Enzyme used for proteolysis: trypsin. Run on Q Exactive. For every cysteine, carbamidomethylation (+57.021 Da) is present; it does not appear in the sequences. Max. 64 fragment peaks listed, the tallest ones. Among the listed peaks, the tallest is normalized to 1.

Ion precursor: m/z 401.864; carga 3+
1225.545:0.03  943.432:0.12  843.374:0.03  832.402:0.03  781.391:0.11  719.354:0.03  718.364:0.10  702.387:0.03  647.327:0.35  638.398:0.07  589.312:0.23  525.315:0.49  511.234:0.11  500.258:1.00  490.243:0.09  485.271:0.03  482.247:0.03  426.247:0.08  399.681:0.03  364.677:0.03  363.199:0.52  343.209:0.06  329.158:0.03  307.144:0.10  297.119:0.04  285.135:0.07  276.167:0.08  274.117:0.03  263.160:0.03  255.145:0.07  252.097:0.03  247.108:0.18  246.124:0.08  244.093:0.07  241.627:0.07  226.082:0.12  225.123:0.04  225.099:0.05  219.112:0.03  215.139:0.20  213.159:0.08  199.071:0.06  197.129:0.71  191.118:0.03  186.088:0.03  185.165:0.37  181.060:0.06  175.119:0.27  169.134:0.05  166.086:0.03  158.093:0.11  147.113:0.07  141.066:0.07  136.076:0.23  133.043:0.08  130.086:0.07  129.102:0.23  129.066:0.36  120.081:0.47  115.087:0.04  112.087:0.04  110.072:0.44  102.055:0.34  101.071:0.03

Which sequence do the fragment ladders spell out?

Given a precursor m/z of 401.864 and a charge of 3+, the neutral mass equals 1202.570 Da.

y series read C-terminus first; origin at water plus a proton (19.018):
y1 175.119: +156.101 = R
y2 276.167: +101.048 = T
y3 363.199: +87.032 = S
y4 500.258: +137.059 = H
y5 647.327: +147.069 = F
y6 718.364: +71.037 = A
y7 832.402: +114.038 = N
The gap from the last y ion to the whole peptide (MH+) is 371.18, which corresponds to a stretch of undetermined residues

Partial sequence: [gap 371.18]NAFHSTR.

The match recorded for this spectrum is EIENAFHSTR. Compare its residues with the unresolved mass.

Gap 371.18 -> EIE (371.169)
The whole peptide comes to 1202.568 Da, against 1202.570 measured.

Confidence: 0.99
Assignments: 102.055 is a1; 110.072 is imm H; 112.087 is imm R-17; 120.081 is imm F; 158.093 is y1-17; 175.119 is y1; 186.088 is internal NA; 191.118 is internal AF-28; 215.139 is a2; 219.112 is internal AF; 225.099 is internal HS; 225.123 is b2-18; 226.082 is internal EN-18; 241.627 is y4-18^2; 244.093 is internal EN; 276.167 is y2; 285.135 is internal FH; 363.199 is y3; 482.247 is y4-18; 500.258 is y4; 647.327 is y5; 718.364 is y6; 832.402 is y7; 943.432 is y8-18